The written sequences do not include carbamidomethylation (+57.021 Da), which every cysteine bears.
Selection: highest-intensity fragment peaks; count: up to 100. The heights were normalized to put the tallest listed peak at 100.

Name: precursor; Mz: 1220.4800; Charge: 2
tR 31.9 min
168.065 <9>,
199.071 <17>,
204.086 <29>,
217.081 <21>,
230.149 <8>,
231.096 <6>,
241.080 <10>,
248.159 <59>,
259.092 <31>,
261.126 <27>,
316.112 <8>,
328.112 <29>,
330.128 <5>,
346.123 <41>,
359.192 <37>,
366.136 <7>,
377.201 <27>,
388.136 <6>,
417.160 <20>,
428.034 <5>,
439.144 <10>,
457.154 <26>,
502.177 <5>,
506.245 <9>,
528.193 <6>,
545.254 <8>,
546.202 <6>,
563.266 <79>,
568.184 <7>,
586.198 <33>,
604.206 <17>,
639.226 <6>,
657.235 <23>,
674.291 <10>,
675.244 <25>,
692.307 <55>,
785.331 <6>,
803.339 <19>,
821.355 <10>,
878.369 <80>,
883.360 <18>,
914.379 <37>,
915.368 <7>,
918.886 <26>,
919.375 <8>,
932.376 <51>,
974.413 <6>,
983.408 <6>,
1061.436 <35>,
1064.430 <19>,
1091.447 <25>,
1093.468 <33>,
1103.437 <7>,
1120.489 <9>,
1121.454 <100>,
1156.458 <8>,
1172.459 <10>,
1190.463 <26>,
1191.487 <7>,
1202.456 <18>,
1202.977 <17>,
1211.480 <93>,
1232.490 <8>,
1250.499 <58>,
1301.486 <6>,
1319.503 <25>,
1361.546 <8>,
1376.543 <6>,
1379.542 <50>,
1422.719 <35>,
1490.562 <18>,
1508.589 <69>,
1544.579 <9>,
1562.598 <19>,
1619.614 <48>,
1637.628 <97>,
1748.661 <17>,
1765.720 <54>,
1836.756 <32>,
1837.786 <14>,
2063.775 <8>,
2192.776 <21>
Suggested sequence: EESEEAKEEEEGGEGEEGEETK, probability 0.90
Monoisotopic mass: 2438.9569 Da; Matched intensity: 87%; Bond coverage: 18 of 21; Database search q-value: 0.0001; From protein: Neurofilament light polypeptide (NEFL, F7ED68); Organism: Macaca mulatta; Precursor neutral mass: 2438.945 Da; Residues whose order the peaks leave open: G13-E14, T21-K22
Marked peaks: y2+ at 248.159, y3+ at 377.201, y4+ at 506.245, y5+ at 563.266, y6+ at 692.307, y7+ at 821.355, y8+ at 878.369, y10+ at 1064.430, y11+ at 1121.454, y12+ at 1250.499, y13+ at 1379.542, y14+ at 1508.589, y15+ at 1637.628, y16+ at 1765.720, y16++ at 883.360, y17+ at 1836.756, y17++ at 918.886, y18++ at 983.408, y20++ at 1091.447, b2+ at 259.092, b3+ at 346.123, b5+ at 604.206, b6+ at 675.244, b7+ at 803.339, b8+ at 932.376, b9+ at 1061.436, b10+ at 1190.463, b11+ at 1319.503, b12+ at 1376.543, b14+ at 1562.598, b15+ at 1619.614, b16+ at 1748.661, b19+ at 2063.775, b20+ at 2192.776, y2-H2O+ at 230.149, y3-H2O+ at 359.192, y5-H2O+ at 545.254, y6-H2O+ at 674.291, y11-H2O+ at 1103.437, y12-H2O+ at 1232.490, y13-H2O+ at 1361.546, y14-H2O+ at 1490.562, y18-H2O++ at 974.413, b2-H2O+ at 241.080, b3-H2O+ at 328.112, b4-H2O+ at 457.154, b5-H2O+ at 586.198, b6-H2O+ at 657.235, b7-H2O+ at 785.331, b8-H2O+ at 914.379, b8-NH3+ at 915.368, b10-H2O+ at 1172.459, b11-H2O+ at 1301.486, b14-H2O+ at 1544.579, a2+ at 231.096, parent-H2O++ at 1211.480, internal ES-H2O at 199.071, internal ES at 217.081, internal EEG at 316.112, internal EEA at 330.128, internal EEE at 388.136, internal SEEA at 417.160

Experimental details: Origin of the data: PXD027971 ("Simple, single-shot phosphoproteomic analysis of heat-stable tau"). Species in the dataset: Macaca mulatta and Rattus norvegicus. Digestion was done with trypsin. Instrument = Q Exactive.